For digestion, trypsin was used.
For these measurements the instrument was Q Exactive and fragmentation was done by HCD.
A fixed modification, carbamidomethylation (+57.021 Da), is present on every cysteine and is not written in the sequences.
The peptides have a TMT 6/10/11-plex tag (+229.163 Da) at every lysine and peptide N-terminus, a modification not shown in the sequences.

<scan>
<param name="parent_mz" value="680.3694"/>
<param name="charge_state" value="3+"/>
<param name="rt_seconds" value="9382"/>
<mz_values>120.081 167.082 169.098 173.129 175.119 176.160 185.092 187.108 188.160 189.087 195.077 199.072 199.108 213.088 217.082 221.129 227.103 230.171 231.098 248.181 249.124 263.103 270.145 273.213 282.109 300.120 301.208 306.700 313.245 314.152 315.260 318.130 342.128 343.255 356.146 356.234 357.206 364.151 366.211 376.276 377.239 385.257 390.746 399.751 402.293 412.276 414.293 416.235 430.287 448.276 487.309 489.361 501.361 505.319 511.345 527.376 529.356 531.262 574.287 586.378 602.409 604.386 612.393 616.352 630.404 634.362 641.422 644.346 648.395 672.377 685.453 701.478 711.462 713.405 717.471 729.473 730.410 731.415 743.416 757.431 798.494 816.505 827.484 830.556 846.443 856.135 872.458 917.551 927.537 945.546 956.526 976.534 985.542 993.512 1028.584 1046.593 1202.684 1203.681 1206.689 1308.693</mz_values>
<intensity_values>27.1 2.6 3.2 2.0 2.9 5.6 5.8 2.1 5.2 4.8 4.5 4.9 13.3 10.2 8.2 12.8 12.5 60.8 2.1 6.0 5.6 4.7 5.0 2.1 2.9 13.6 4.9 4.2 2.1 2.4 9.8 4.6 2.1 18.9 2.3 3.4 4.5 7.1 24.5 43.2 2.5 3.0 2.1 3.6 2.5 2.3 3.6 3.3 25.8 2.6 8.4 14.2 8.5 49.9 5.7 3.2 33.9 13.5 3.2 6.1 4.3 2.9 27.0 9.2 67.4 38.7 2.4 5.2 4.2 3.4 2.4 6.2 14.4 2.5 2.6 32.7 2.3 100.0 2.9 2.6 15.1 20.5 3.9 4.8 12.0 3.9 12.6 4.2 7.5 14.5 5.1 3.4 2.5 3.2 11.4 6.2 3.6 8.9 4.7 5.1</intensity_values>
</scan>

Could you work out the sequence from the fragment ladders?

The precursor, m/z 680.3694 with charge state 3+, has neutral mass 2038.086 Da.

y series, C-terminal residue first, counted from water plus a proton (19.018):
y1 376.276: +357.258 = K(+229.16)
y2 505.319: +129.043 = E
y3 634.362: +129.043 = E
y4 731.415: +97.053 = P
y5 846.443: +115.028 = D
y6 993.512: +147.069 = F
How far from the last y ion to MH+? 1045.58 = a gap of unknown composition

The b series goes from the N-terminus, and its starting value is a proton (1.007):
b1 343.255: +342.248 = L/I with the terminal +229.16
b2 430.287: +87.032 = S
b3 529.356: +99.069 = V
b4 630.404: +101.048 = T
b5 729.473: +99.069 = V
b6 816.505: +87.032 = S
b7 945.546: +129.041 = E
b8 1046.593: +101.047 = T
b10 1308.693: +262.100 = tentatively D + F, or M + M, order unknown

The peptide in the match is ISVTVSETFDPEEK, at 2038.088 Da by calculation. These steps cannot tell L from I.

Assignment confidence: near certain, 99%
Annotation:
m/z 120.081: immonium F
m/z 169.098: int SV-H2O
m/z 185.092: int DP-CO
m/z 187.108: int SV
m/z 189.087: int SE-CO
m/z 199.072: int SE-H2O
m/z 199.108: int PE-CO
m/z 213.088: int DP
m/z 217.082: int SE
m/z 221.129: int TF-CO
m/z 227.103: int PE
m/z 230.171: cleaved tag
m/z 231.098: int ET
m/z 249.124: int TF
m/z 263.103: int FD
m/z 300.120: int SET-H2O
m/z 315.260: a1
m/z 318.130: int SET
m/z 342.128: int DPE
m/z 343.255: b1
m/z 356.146: int PEE
m/z 357.206: y4-H2O^2
m/z 364.151: int TFD
m/z 366.211: y4^2
m/z 376.276: y1
m/z 402.293: a2
m/z 412.276: b2-H2O
m/z 430.287: b2
m/z 487.309: y2-H2O
m/z 501.361: a3
m/z 505.319: y2
m/z 511.345: b3-H2O
m/z 529.356: b3
m/z 602.409: a4
m/z 612.393: b4-H2O
m/z 616.352: y3-H2O
m/z 630.404: b4
m/z 634.362: y3
m/z 701.478: a5
m/z 711.462: b5-H2O
m/z 713.405: y4-H2O
m/z 729.473: b5
m/z 731.415: y4
m/z 798.494: b6-H2O
m/z 816.505: b6
m/z 846.443: y5
m/z 917.551: a7
m/z 927.537: b7-H2O
m/z 945.546: b7
m/z 993.512: y6
m/z 1028.584: b8-H2O
m/z 1046.593: b8
m/z 1308.693: b10